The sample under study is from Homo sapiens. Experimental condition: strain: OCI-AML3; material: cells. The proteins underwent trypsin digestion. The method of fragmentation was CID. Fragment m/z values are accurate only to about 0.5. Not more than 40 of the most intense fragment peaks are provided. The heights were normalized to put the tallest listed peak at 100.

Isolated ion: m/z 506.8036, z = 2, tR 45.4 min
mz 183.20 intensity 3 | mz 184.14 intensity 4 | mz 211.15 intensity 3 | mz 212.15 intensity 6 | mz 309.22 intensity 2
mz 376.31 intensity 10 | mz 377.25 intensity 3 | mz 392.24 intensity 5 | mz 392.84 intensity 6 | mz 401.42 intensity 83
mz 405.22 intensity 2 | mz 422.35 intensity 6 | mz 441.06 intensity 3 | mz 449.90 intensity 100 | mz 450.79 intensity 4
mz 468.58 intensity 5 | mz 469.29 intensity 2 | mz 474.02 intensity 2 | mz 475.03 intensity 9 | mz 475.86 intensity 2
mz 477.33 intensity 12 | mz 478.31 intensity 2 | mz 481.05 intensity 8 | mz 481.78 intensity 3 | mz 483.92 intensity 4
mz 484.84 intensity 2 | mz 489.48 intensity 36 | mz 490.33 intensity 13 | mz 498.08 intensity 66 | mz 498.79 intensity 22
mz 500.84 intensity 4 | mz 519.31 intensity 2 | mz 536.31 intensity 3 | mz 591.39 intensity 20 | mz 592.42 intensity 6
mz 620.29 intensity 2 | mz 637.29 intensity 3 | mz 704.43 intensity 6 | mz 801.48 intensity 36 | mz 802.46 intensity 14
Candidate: NPPINTK[+229.1629], almost certain
Calculated monoisotopic mass: 1011.5916 Da
Precursor error: +1.0 ppm
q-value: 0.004
Protein match: Actin-related protein 2/3 complex subunit 5 (ARPC5, O15511)
Neutral mass: 1011.593 Da
Residues the ladder does not order: none
Matched peaks: a2 184.14; b2 212.15; b3 309.22; y1 376.31; y1 isotope 377.25; y5^2 401.42; b4-NH3 405.22; b4 422.35; y6^2 449.90; y2 477.33; y2 isotope 478.31; prec-H2O^2 498.08; prec-NH3^2 498.79; b5-NH3 519.31; b5 536.31; y3 591.39; y3 isotope 592.42; b6-NH3 620.29; b6 637.29; y4 704.43; y5 801.48; y5 isotope 802.46